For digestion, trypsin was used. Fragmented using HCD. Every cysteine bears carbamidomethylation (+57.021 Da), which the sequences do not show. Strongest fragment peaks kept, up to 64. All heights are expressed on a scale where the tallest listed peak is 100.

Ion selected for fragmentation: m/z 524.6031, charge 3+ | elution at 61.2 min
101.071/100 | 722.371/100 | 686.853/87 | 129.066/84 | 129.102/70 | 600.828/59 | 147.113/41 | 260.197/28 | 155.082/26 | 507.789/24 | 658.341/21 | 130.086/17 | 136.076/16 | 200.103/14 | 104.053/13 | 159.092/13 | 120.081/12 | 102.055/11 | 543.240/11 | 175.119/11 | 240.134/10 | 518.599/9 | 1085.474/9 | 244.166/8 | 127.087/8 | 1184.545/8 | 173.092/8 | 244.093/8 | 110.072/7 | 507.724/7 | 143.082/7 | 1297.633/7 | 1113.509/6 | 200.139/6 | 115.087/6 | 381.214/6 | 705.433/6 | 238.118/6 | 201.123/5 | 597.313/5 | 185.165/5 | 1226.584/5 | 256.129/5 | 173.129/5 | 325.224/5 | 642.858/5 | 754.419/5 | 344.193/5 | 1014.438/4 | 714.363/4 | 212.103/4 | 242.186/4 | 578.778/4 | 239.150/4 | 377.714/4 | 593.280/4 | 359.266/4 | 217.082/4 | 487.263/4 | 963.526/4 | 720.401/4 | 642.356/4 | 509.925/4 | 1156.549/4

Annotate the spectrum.
y1 (147.113); y2 (260.197); y3 (359.266); y4++ (244.166); y9++ (507.789); y10++ (600.828); y11++ (658.341); y12++ (686.853); y13++ (722.371); b2 (129.066); b3 (200.103); b11 (1085.474); b11++ (543.240); y1-H2O (129.102); y1-NH3 (130.086); y2-H2O (242.186); a2 (101.071); parent-H2O+++ (518.599); internal AA-CO (115.087); internal AA (143.082); internal AGD (244.093); immonium E (102.055); immonium W (159.092)

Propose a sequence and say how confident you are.
GAAGDWGERANQVLK, 99%

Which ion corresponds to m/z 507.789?
The m/z 507.789 peak is y9++, meaning the last 9 residues (GERANQVLK), charge 2+.

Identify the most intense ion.
m/z 101.071, ion a2, the first 2 residues (GA), charge 1+, minus CO.

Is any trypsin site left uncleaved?
After R9; 1 in total.